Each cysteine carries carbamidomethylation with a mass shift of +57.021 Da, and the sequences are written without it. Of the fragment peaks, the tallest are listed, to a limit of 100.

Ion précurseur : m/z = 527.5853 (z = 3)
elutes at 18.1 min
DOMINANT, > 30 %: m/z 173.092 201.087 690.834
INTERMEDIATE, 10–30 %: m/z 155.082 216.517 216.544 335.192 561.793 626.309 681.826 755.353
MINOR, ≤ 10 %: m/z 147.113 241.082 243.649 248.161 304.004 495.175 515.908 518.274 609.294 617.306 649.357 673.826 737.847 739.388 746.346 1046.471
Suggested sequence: AEEESRTENSLSTK
Estimated probability: 99%
PTMs: none
Monoisotopic mass: 1579.7326 Da
Intensity explained: 79%
Bonds covered: 9 of 13
Precursor neutral mass: 1579.734 Da
Order not fixed by the main ion series: R6-E8, N9-L11
Peak annotations: 147.113 [y1]; 173.092 [a2]; 201.087 [b2]; 248.161 [y2]; 335.192 [y3]; 518.274 [y9++]; 561.793 [y10++]; 617.306 [y11-H2O++]; 626.309 [y11++]; 649.357 [y6]; 681.826 [y12-H2O++]; 690.834 [y12++]; 746.346 [y13-H2O++]; 755.353 [y13++]

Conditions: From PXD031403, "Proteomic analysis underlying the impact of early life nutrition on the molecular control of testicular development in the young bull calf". Sample: Bos taurus. Experimental condition: material: testes parenchyma. The proteins were cleaved with trypsin. Fragmentation by HCD; spectra measured on Q Exactive.